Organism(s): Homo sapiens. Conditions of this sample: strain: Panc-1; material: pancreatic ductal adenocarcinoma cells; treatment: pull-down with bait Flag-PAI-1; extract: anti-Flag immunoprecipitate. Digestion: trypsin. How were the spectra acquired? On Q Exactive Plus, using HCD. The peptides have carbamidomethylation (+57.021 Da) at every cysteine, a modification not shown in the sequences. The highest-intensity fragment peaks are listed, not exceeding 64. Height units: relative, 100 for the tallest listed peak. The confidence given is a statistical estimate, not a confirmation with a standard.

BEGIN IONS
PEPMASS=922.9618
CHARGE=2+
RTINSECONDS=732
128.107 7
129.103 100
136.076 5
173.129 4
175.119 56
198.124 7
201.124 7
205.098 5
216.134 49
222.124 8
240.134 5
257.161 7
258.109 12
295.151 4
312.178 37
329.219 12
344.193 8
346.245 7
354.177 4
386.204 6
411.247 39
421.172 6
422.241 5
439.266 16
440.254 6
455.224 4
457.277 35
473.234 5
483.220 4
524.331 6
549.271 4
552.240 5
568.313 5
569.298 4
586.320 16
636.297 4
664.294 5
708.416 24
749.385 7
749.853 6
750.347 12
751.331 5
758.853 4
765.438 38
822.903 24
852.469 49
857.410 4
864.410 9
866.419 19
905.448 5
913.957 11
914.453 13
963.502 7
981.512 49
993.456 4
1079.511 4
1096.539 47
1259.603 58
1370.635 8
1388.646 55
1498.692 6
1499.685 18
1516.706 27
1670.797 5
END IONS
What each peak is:
mz,ion
136.076,immonium Y
173.129,a2
175.119,y1
198.124,internal SK-H2O
201.124,b2
216.134,internal SK
257.161,internal KQ
258.109,internal QE
295.151,y2-NH3
312.178,y2
329.219,b3
344.193,internal SKQ
386.204,internal KQE
411.247,y3
421.172,internal QEY
439.266,b4-H2O
440.254,b4-NH3
457.277,b4
473.234,internal SKQE
524.331,y4
549.271,internal KQEY
568.313,b5-H2O
569.298,b5-NH3
586.320,b5
708.416,y6
749.385,b6
749.853,y13-H2O^2
750.347,y13-NH3^2
758.853,y13^2
765.438,y7
822.903,y14^2
852.469,y8
857.410,y15-H2O^2
864.410,b7
866.419,y15^2
913.957,parent-H2O^2
914.453,parent-NH3^2
963.502,y9-H2O
981.512,y9
993.456,b8
1079.511,y10-NH3
1096.539,y10
1259.603,y11
1370.635,y12-H2O
1388.646,y12
1498.692,y13-H2O
1499.685,y13-NH3
1516.706,y13
1670.797,b15
Matches:
1. ISKQEYDESGPSIVHR | 99%
Modified residues: none
Chemical formula: C79H125N23O28
Theoretical neutral mass: 1843.9064 Da
Explained intensity: 83%
Cleavages seen: 14 of 15
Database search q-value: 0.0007
Specificity: one end was not made by the enzyme